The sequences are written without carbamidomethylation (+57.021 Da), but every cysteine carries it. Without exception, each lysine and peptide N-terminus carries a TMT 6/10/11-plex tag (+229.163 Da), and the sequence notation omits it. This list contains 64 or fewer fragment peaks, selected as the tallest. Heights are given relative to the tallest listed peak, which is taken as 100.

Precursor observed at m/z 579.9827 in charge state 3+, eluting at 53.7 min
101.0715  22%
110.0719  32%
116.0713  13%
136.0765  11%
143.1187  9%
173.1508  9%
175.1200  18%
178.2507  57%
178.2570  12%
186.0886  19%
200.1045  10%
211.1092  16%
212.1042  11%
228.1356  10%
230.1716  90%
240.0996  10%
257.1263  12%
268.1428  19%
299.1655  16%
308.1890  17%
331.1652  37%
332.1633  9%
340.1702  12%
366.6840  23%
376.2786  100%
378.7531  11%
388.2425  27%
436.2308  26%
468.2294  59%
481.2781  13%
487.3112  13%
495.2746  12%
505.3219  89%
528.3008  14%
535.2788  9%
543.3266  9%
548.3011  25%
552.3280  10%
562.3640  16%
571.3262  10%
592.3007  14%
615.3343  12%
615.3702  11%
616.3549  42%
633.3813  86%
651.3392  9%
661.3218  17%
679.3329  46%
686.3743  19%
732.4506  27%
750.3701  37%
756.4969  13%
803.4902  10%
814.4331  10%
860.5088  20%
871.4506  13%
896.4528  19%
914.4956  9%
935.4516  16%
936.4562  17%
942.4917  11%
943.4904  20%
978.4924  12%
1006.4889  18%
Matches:
- SAM[+15.9949]GSAQGAVQEK | 0.99
Formula: C66[13C]8H126N18[15N]2O25S
Theoretical neutral mass: 1736.9133 Da
Precursor error: +7.5 ppm
Backbone bonds with an ion: 11 of 12
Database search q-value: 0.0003
Species: Desulfitobacterium hafniense
Fragment assignments:
376.2786	y1
505.3219	y2
633.3813	y3
732.4506	y4
803.4902	y5
860.5088	y6
388.2425	b2
535.2788	b3
592.3007	b4
679.3329	b5
750.3701	b6
935.4516	b8
1006.4889	b9
487.3112	y2-H2O
615.3702	y3-H2O
616.3549	y3-NH3
308.1890	y3-H2O^2+
528.3008	b4-CH4SO
615.3343	b5-CH4SO
661.3218	b5-H2O
686.3743	b6-CH4SO
814.4331	b7-CH4SO
871.4506	b8-CH4SO
942.4917	b9-CH4SO
651.3392	a5
978.4924	a9
186.0886	internal QG
200.1045	internal AQ
228.1356	internal VQ
257.1263	internal AQG
101.0715	Q immonium
230.1716	tag ion
936.4562	b8 isotope

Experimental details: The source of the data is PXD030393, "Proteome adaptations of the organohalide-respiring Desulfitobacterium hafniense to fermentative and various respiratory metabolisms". The sample is from Desulfitobacterium hafniense DCB-2. Sample conditions: strain: DCB-2; material: cells; extract: OFF-Gel peptide fraction; fraction: 07. Proteolysis: trypsin. Mass spectrometer Orbitrap Fusion Lumos, fragmentation HCD.